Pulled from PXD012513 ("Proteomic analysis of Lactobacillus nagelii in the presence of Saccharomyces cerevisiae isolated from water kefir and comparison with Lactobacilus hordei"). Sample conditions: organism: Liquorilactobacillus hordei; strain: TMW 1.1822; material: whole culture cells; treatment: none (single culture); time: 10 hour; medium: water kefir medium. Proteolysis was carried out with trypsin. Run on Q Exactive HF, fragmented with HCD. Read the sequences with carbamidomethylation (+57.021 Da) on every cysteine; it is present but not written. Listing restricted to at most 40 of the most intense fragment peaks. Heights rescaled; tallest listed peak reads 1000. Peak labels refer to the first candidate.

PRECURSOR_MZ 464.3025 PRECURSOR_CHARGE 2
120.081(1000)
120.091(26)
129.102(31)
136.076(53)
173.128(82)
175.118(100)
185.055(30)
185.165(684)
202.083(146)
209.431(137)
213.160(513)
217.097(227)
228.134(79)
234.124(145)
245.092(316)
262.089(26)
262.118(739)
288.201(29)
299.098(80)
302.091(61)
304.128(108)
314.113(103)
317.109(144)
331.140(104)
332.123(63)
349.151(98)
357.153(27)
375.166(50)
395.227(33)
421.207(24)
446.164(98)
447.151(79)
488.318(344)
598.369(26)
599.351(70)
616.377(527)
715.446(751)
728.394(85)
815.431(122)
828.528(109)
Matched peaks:
  175.12 y1 +R
  288.20 y2 +I
  488.32 y4 +SI
  616.38 y5 +Q
  715.45 y6 +V
  828.53 y7 +L
  213.16 b2 +VL
  598.37 y5-H2O
  599.35 y5-NH3
  185.17 a2
  228.13 int. VQ
Leading candidate: VLVQSIIR (almost certain)
Modified residues: none; Chemical formula: C42H78N12O11; Bond coverage: 6 of 7; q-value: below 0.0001; Species: Liquorilactobacillus hordei; Precursor neutral mass: 926.590 Da; Residues the ladder does not order: S5-I6
Likely interfering peptide: LSGYLFTK [z=2] - y3 395.23, b4 421.21, y6 728.39, y7 815.43